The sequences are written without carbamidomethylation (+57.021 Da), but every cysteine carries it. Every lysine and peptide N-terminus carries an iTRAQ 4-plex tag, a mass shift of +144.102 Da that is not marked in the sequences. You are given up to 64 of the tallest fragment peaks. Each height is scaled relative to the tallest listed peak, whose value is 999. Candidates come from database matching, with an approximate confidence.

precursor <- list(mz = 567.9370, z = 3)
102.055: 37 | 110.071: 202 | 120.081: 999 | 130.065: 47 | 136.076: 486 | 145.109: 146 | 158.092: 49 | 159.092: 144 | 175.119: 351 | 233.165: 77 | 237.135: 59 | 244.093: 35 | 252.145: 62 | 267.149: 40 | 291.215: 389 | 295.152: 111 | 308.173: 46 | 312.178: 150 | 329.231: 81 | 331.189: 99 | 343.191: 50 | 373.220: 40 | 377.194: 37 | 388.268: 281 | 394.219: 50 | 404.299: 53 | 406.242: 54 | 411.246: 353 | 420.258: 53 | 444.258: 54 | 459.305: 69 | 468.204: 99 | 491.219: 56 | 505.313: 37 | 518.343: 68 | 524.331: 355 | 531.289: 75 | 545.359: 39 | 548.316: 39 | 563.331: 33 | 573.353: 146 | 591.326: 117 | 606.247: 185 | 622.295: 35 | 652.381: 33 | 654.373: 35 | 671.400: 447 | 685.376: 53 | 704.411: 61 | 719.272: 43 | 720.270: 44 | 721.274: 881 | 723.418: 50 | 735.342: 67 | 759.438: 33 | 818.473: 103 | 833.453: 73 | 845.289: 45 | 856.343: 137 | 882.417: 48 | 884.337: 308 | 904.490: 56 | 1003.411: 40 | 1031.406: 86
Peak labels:
| m/z | ion |
|---|---|
| 110.07 | immonium H |
| 120.08 | immonium F |
| 136.08 | immonium Y |
| 145.11 | tag ion |
| 158.09 | y1-NH3 |
| 159.09 | immonium W |
| 175.12 | y1 |
| 237.14 | internal VH |
| 295.15 | y2-NH3 |
| 312.18 | y2 |
| 331.19 | b1 |
| 394.22 | y3-NH3 |
| 411.25 | y3 |
| 491.22 | b2 |
| 524.33 | y4 |
| 606.25 | b3 |
| 654.37 | y5-NH3 |
| 671.40 | y5 |
| 721.27 | b4 |
| 818.47 | y6 |
| 856.34 | a5 |
| 884.34 | b5 |
| 1003.41 | a6 |
| 1031.41 | b6 |
Candidate: WCDDYFFIVHR
Match confidence: 99%
Backbone bonds with an ion: 10 of 10
Source protein: Oxygen-dependent coproporphyrinogen-III oxidase, mitochondrial (Cpox, P36552)
Protein positions: 307-317
Protein's organism: Mus musculus
Observed mass: 1700.789 Da
Order taken from the database: none

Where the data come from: The sample originates from Mus musculus. Cmtm4 knockout mice made by CRISPR-Cas9 show male infertility. Sperm proteins from pooled knockout and wild-type mice were compared by iTRAQ-labelled quantitative proteomics. Sample details: material: sperm; itraq mix: Cmtm4 knockout and wild type. For digestion, trypsin was used. The instrument used was Q Exactive.